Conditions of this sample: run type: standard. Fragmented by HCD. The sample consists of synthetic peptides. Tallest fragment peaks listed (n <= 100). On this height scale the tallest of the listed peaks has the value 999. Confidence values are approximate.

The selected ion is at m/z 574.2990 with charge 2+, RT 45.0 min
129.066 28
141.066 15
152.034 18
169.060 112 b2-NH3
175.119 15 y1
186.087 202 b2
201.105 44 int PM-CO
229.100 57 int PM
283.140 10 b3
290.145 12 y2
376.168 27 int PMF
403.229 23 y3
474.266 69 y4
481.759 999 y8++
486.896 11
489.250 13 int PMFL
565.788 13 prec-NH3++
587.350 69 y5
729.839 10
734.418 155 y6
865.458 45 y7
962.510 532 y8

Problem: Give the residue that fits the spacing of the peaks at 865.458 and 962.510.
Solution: Spacing 97.052 -> proline (P), residue mass 97.053.

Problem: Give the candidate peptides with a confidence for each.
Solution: GQPMFLALDR
ID confidence: 99%